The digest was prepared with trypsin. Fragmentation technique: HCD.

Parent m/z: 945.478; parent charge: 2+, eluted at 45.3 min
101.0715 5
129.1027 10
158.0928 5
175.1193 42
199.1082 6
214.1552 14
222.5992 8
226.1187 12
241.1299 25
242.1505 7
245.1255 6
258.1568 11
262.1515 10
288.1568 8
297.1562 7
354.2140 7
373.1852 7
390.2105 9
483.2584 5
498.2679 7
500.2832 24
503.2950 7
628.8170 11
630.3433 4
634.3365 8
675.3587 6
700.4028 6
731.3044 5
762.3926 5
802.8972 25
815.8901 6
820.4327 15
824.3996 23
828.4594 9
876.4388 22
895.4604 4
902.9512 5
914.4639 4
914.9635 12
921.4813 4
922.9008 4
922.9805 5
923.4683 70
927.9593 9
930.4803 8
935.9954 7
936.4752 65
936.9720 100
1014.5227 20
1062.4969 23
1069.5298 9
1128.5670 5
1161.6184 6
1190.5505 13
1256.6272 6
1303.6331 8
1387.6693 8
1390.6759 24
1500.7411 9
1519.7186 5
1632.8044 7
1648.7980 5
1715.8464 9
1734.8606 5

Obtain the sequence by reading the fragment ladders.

Precursor (2+) at m/z 945.478: neutral mass 1888.941 Da.

y ladder as read from the C-terminus, with water plus a proton (19.018) as the base:
y1 175.1193: +156.1015 = R
y2 262.1515: +87.0322 = S
y3 390.2105: +128.0590 = Q
y4 503.2950: +113.0845 = L/I
y5 634.3365: +131.0415 = M
y6 762.3926: +128.0561 = Q
y7 876.4388: +114.0462 = N
y9 1062.4969: +186.0581 = a gap that fits A + D, or E + G (order open)
y10 1190.5505: +128.0536 = Q
y12 1390.6759: +200.1254 = a gap that fits L/I + S, or T + V (order open)
y13 1519.7186: +129.0427 = E
y14 1632.8044: +113.0858 = L/I
How far from the last y ion to MH+? 257.14 = a gap that fits E + K, or R + T (order open)

In the b series, reading runs from the N-terminus and begins at a proton (1.007):
b2 258.1568: +257.1495 = a gap that fits E + K, or R + T (order open)
b4 500.2832: +242.1264 = a gap that fits E + L/I, or K + N (order open)
b6 700.4028: +200.1196 = a gap that fits L/I + S, or T + V (order open)
b7 828.4594: +128.0566 = Q
b 1014.5227: +186.0633 = a gap that fits W, or A + D, or E + G (order open)
b 1128.5670: +114.0443 = N
b 1256.6272: +128.0602 = Q
b 1387.6693: +131.0421 = M
b 1500.7411: +113.0718 = L/I
b 1715.8464: +215.1053 = a gap that fits N + T, or Q + S (order open)
Step from the final b ion to the whole peptide (MH+ - H2O): 156.09 = R

Combined: <gap 257.1495>LE<gap 200.1196>Q<gap 186.0633>NQMLQSR. These steps give only the mass of each gap. Leu and Ile weigh the same, so both are written L.

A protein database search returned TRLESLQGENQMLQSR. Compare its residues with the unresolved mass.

257.1495: TR, 257.149 by calculation
200.1196: SL, 200.116 by calculation
186.0633: GE, 186.064 by calculation
Its calculated mass is 1888.943 Da, and the precursor gives 1888.941.

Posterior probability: 99%
Explained peaks: immonium Q at 101.0715 | y1-17 at 158.0928 | y1 at 175.1193 | internal-LQ-28 at 214.1552 | b2-17 at 241.1299 | internal-LQ at 242.1505 | y2-17 at 245.1255 | b2 at 258.1568 | y2 at 262.1515 | b3-17 at 354.2140 | y3-17 at 373.1852 | y3 at 390.2105 | b4-17 at 483.2584 | b4 at 500.2832 | y4 at 503.2950 | b11^2 at 628.8170 | y5 at 634.3365 | b6 at 700.4028 | y6 at 762.3926 | b7 at 828.4594 | y7 at 876.4388 | parent-18^2 at 936.4752 | parent-17^2 at 936.9720 | b9 at 1014.5227 | y9 at 1062.4969 | b10 at 1128.5670 | y10 at 1190.5505 | b11 at 1256.6272 | b12 at 1387.6693 | y12 at 1390.6759 | b13 at 1500.7411 | y13 at 1519.7186 | y14 at 1632.8044 | b15 at 1715.8464